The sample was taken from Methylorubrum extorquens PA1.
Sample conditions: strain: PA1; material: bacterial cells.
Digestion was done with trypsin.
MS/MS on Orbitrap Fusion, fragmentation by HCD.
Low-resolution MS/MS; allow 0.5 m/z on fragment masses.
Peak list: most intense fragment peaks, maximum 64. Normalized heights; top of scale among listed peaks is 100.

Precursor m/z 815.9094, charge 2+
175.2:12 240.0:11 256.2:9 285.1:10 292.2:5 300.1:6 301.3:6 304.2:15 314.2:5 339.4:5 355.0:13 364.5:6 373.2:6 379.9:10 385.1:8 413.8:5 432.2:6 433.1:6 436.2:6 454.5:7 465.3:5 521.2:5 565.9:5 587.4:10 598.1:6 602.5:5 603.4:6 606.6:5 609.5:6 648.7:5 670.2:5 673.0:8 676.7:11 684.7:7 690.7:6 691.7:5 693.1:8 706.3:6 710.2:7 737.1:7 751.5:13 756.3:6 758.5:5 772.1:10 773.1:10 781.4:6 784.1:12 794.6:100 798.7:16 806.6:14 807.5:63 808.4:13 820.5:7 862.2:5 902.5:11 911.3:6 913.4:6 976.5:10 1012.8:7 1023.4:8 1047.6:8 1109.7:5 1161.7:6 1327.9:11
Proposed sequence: (+43.01)-GRLTIANATAGEEER
Estimated confidence: 0.80
Precursor neutral mass: 1629.804 Da
Annotated peaks: y1 = 175.2, b2-17 = 240.0, y2 = 304.2, b4-17 = 454.5, b7-18 = 751.5, y9 = 976.5, b10 = 1012.8, y10 = 1047.6, b13 = 1327.9